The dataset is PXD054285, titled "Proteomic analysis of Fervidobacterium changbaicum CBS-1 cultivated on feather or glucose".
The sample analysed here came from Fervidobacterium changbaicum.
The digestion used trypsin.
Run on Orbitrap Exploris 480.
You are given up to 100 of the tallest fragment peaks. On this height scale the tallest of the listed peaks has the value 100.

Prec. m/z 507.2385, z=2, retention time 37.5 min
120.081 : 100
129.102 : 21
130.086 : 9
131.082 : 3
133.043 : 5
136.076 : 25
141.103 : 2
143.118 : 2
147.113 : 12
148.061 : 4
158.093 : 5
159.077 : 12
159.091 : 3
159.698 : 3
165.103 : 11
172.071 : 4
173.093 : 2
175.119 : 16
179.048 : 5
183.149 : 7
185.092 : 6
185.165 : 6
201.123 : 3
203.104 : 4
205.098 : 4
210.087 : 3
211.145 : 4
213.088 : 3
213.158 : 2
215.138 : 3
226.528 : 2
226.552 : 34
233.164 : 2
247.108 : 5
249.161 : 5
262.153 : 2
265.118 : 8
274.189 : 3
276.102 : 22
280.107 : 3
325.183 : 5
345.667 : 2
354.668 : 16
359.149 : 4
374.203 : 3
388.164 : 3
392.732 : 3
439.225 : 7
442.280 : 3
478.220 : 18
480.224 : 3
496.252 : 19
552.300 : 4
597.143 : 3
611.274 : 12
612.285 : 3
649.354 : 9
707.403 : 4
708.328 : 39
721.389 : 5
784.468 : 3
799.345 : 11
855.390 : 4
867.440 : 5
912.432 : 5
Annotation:
y1 175.119
y3 439.225
y4 496.252
y5 611.274
y6 708.328
y6++ 354.668
y7 855.390
y8 912.432
b2 159.077
y1-NH3 158.093
y6-H2O++ 345.667
a2 131.082
int(PD-CO) 185.092
int(GF) 205.098
int(PD) 213.088
int(TY-H2O) 247.108
int(TY) 265.118
imm F 120.081
imm Y 136.076
Interpretation: TGFPDGTYR
Estimated probability: 0.99
Modifications: none; Monoisotopic mass: 1012.4614 Da; Mass error: +1.0 ppm; Share of listed intensity explained: 51%; Cleavages seen: 7 of 8; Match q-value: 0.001; Protein: SLH domain-containing protein (CBS1_07150, A0AAE5XC89); Position in protein: 44-52; Species: Fervidobacterium changbaicum